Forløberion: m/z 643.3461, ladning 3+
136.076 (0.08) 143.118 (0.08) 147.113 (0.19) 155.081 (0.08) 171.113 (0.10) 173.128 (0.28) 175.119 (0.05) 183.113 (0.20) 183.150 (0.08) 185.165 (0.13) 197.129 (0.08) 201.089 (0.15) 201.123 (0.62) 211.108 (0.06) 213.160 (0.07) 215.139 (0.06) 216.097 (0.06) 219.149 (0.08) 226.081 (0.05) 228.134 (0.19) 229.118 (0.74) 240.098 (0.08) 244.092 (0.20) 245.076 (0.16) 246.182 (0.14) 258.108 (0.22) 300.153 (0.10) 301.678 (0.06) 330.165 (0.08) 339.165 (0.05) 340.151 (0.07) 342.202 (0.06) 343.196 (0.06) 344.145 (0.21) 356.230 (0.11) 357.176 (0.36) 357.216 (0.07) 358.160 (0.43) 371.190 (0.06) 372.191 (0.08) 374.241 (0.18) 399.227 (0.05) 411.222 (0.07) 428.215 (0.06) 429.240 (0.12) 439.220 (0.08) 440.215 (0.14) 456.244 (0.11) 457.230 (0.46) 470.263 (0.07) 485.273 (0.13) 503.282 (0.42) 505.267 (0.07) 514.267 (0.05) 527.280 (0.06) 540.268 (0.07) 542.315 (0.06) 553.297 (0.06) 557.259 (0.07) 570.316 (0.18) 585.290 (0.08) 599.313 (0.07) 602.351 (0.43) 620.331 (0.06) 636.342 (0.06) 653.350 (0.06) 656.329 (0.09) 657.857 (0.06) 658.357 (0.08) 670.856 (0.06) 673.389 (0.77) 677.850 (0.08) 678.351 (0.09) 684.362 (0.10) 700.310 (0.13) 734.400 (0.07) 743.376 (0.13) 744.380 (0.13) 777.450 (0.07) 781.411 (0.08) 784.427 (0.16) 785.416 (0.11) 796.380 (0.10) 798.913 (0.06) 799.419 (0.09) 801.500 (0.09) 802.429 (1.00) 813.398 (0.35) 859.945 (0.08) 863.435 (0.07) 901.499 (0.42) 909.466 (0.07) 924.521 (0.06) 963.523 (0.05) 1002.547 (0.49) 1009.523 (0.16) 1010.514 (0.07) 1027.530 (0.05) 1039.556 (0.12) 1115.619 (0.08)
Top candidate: LDEVINELTVEAVEQVK (confidence 99%)
Modifications: none
Bond coverage: 15 of 16
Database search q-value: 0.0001
Organism: Psylliodes chrysocephalus
Measured neutral mass: 1927.016 Da
Order not shown by the fragments: L1-D2
Assignments: y7 (802.429) | y6 (673.389) | b2 (229.118) | a2 (201.123) | y9 (1002.547) | b4 (457.230) | y5 (602.351) | b3 (358.160) | y4 (503.282) | y8 (901.499) | internal INE (357.176) | b7 (813.398) | internal EQ (258.108) | internal DEV (344.145) | internal NE (244.092) | y1 (147.113) | internal IN (228.134) | b5 (570.316) | y3 (374.241) | b9-H2O (1009.523) | y7-H2O (784.427) | internal DE (245.076) | internal EA (201.089) | y2 (246.182) | y4-H2O (485.273) | internal VI-CO (185.165) | y3-H2O (356.230) | internal EVIN (456.244) | internal VEA (300.153) | internal AV (171.113) | b7-NH3 (796.380) | b6 (684.362) | b4-H2O (439.220) | a3 (330.165) | internal LT-H2O (197.129) | internal EQ-H2O (240.098) | internal AV-CO (143.118) | internal INEL (470.263) | internal VI (213.160) | y3-NH3 (357.216) | b3-H2O (340.151) | internal AVEQ (428.215) | y12-H2O^2+ (670.856) | internal EVI (342.202) | internal LT (215.139) | y5^2+ (301.678) | internal NE-CO (216.097) | a5 (542.315) | b2-H2O (211.108) | b9 (1027.530) | internal NE-H2O (226.081) | internal INE-H2O (339.165)

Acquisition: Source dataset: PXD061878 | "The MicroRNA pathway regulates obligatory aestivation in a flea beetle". The origin of the sample is Psylliodes chrysocephalus. Recorded for this sample: material: whole body, adult females (pool of 4). The proteins underwent trypsin digestion. Data were collected with HCD fragmentation on Q Exactive.